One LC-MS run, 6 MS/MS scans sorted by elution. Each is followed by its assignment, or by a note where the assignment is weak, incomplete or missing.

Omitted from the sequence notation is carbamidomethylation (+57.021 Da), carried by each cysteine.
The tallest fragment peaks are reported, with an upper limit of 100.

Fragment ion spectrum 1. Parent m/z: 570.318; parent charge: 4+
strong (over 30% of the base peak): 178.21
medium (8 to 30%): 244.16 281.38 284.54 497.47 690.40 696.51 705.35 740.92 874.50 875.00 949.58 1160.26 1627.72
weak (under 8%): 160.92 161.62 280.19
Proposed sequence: NSSNKPAVTTK(+114.04)SPAVKPAAAPK
Probability: 0.55
Identified fragments: y2 = 244.16 | y10 = 949.58 | y13++ = 690.40 | y14++ = 740.92 | y17++ = 874.50 | b13-NH3++ = 705.35 | y17++ 13C = 875.00

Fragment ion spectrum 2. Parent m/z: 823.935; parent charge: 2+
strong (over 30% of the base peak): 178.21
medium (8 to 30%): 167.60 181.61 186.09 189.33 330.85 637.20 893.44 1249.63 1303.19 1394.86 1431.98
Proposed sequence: ANVLNK(+114.04)VEYAQQR
Probability: 0.90
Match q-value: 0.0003
Identified fragments: y7 = 893.44 | y9 = 1249.63 | b2 = 186.09

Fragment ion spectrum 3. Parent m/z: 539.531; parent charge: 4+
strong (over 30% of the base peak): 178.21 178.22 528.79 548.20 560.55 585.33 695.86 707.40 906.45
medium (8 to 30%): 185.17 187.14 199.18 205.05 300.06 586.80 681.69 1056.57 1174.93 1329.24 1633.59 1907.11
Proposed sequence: LCCNPVK(+114.04)LSEITEKPPR
Probability: 0.60
Identified fragments: y9 = 1056.57 | y9++ = 528.79 | y10++ = 585.33 | b4 = 548.20

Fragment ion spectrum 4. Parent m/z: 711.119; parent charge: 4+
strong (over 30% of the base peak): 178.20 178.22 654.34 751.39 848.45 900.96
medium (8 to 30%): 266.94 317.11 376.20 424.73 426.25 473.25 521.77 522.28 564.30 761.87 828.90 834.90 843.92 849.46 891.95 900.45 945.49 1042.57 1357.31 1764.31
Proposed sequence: SDNIKPK(+114.04)SAPWNSFLPPPPPMPGPR
Probability: 0.45
Runners-up: SDNIK(+114.04)PKSAPWNSFLPPPPPMPGPR - 0.45
The peaks do not settle the modification site.
Identified fragments (best match): y4 = 426.25 | y6 = 654.34 | y7 = 751.39 | y7++ = 376.20 | y8 = 848.45 | y8++ = 424.73 | y9 = 945.49 | y9++ = 473.25 | y10 = 1042.57 | y10++ = 521.77 | b3 = 317.11 | b14++ = 843.92 | b15++ = 900.45 | b13-NH3++ = 761.87 | b14-H2O++ = 834.90 | b15-NH3++ = 891.95 | b15++ 13C = 900.96

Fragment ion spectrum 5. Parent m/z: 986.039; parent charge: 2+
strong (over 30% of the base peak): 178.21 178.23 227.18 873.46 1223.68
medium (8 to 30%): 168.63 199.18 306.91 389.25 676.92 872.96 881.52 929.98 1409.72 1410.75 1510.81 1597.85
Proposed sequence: ILFSTWNLDHIIEK(+114.04)K
Probability: 0.80
Runners-up: ILFSTWNLDHIIEKK(+114.04) - 0.10
The peaks do not settle the modification site.
Identified fragments (best match): y2 = 389.25 | y6 = 881.52 | y9 = 1223.68 | y11 = 1510.81 | y12 = 1597.85 | y13++ = 872.96 | b2 = 227.18 | a2 = 199.18 | y13++ 13C = 873.46

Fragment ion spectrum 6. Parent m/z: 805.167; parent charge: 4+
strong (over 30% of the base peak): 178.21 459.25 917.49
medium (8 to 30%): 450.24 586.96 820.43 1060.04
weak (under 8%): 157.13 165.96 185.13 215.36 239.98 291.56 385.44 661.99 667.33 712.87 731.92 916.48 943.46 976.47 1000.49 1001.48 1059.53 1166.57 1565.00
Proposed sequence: LAPNEFPHK(+114.04)LYIQNYTSAVPGTCLTIR
Probability: 0.60
Identified fragments: y7 = 820.43 | y8 = 917.49 | y8++ = 459.25 | b2 = 185.13 | b11++ = 712.87 | y8-H2O++ = 450.24 | a2 = 157.13

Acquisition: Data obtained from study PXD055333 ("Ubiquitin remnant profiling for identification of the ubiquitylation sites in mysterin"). This sample is of Homo sapiens origin. Conditions of this sample: strain: HEK293T; material: cells; genotype: mysterin ATPase mutant (K2426A/K2775A) overexpression; extract: K-ε-GG ubiquitin remnant peptide enrichment. Digestion protease: trypsin. Which instrument and fragmentation? Orbitrap Fusion Lumos and HCD.